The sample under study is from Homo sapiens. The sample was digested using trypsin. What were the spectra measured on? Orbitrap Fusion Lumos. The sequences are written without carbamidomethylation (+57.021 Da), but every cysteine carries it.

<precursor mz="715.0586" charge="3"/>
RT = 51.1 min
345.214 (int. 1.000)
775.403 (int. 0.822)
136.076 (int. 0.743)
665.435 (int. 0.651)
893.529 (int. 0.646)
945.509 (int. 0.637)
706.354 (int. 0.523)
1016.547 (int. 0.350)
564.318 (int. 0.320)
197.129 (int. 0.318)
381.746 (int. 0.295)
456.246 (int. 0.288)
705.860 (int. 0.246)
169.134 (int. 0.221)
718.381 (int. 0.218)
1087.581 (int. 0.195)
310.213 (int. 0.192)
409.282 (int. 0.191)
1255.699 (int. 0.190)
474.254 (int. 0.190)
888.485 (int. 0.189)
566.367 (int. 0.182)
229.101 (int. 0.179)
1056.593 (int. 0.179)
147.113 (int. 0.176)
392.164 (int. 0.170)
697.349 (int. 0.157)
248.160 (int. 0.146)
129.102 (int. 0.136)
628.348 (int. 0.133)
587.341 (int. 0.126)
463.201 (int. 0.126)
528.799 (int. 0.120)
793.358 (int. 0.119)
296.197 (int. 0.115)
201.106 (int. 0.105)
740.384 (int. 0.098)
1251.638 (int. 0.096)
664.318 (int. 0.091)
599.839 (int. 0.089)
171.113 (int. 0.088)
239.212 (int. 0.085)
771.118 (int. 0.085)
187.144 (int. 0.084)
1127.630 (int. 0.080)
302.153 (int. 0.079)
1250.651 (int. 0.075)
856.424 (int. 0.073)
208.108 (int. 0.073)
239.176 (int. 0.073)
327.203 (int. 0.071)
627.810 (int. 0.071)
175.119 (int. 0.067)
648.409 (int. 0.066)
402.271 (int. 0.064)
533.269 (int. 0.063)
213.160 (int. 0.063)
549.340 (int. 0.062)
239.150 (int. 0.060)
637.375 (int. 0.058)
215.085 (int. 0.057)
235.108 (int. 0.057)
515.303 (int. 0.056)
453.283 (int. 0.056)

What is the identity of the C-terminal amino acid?
Lysine (K).

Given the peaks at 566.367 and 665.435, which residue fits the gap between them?
The peaks are 99.068 apart, matching valine (V) with residue mass 99.068.

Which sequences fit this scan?
- KQPVIVPMYAAGLGMLEPTK 99%

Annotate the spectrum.
129.102 y1-H2O; 136.076 imm. Y; 147.113 y1; 169.134 PV-CO internal; 171.113 GL internal; 197.129 PV internal; 201.106 PM-CO internal; 213.160 VI internal; 229.101 PM internal; 235.108 YA internal; 239.150 b2-H2O; 248.160 y2; 302.153 LGM internal; 310.213 PVI internal; 327.203 y3-H2O; 345.214 y3; 381.746 b7++; 392.164 PMY internal; 409.282 PVIV internal; 453.283 b4; 456.246 y4-H2O; 463.201 PMYA internal; 474.254 y4; 528.799 b9++; 549.340 b5-NH3; 564.318 b10++; 566.367 b5; 587.341 y5; 599.839 b11++; 628.348 b12++; 637.375 PVIVPM internal; 648.409 b6-NH3; 665.435 b6; 718.381 y6; 775.403 y7; 888.485 y8; 893.529 b8; 945.509 y9; 1016.547 y10; 1056.593 b9; 1087.581 y11; 1127.630 b10; 1250.651 y12; 1255.699 b12

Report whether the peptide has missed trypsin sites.
1 (after K1).